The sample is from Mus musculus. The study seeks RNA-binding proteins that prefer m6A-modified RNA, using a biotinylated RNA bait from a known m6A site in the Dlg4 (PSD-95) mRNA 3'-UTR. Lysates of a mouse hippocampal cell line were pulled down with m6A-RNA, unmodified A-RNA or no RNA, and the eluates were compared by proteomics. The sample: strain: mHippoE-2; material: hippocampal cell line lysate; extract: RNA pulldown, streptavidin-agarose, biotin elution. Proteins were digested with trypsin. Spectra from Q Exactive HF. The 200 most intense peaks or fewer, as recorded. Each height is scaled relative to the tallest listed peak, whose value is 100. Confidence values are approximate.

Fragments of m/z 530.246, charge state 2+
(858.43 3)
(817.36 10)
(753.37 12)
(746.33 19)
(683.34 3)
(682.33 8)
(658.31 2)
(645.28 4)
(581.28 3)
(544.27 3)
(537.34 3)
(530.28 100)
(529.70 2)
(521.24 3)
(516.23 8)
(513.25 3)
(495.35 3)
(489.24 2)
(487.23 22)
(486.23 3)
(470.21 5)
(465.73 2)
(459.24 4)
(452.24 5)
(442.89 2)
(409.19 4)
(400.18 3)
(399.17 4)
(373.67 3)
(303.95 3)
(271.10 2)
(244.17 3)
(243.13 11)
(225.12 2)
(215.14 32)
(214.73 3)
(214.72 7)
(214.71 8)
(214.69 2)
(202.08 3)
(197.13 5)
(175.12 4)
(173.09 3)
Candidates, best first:
1. ELATEGM(ox)HR, 99%
Modified residues: oxidation on M7
Monoisotopic mass: 1058.4815 Da
Explained intensity: 41%
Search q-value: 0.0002
Source protein: Leucine--tRNA ligase, cytoplasmic (Lars1, Q8BMJ2)
Protein's organism: Mus musculus
Precursor neutral mass: 1058.477 Da
Order not fixed by the main ion series: G6-H8
Peaks accounted for: 173.09 -> AT internal, 175.12 -> y1, 215.14 -> a2, 225.12 -> b2-H2O, 243.13 -> b2, 373.67 -> y6 2+, 400.18 -> y7-H2O 2+, 409.19 -> y7 2+, 452.24 -> y4-CH4SO, 465.73 -> y8 2+, 516.23 -> y4, 521.24 -> parent-H2O 2+, 581.28 -> y5-CH4SO, 645.28 -> y5, 682.33 -> y6-CH4SO, 683.34 -> y6-CH4SO 13C, 746.33 -> y6, 753.37 -> y7-CH4SO, 817.36 -> y7